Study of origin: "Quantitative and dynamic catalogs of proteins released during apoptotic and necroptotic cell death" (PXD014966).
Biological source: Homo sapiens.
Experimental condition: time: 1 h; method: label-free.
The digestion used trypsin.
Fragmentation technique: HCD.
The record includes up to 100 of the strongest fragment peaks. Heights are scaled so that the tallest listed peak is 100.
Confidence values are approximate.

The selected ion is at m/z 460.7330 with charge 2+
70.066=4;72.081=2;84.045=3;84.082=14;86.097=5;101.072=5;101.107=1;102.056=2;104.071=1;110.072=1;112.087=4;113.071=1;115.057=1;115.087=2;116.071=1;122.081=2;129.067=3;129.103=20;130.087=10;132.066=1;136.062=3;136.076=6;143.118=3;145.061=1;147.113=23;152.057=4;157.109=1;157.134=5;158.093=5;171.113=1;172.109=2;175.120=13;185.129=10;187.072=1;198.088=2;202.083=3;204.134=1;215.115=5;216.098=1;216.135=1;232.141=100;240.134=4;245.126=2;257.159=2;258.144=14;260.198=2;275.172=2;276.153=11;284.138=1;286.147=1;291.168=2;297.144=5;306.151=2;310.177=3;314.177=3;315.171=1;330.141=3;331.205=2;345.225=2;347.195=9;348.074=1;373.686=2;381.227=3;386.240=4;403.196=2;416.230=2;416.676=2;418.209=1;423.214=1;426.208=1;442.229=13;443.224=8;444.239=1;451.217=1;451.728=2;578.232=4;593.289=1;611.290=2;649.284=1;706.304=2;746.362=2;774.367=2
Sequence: REHTSYK
Confidence: medium, 75%
Other contenders: something unlisted (very low, 25%)
Observed mass: 919.451 Da
Fragment matches:
- 84.05: imm(E-18)
- 84.08: imm(K-17)
- 101.11: imm(K)
- 102.06: imm(E)
- 110.07: imm(H)
- 112.09: imm(R-17)
- 129.10: y1-18
- 130.09: y1-17
- 136.08: imm(Y)
- 147.11: y1
- 286.15: b2
- 297.14: b5-18(2+)
- 306.15: b5(2+)
- 310.18: y2
- 423.21: b3
- 451.73: parent-18(2+)
- 593.29: b5-18
- 611.29: b5
- 746.36: a6
- 774.37: b6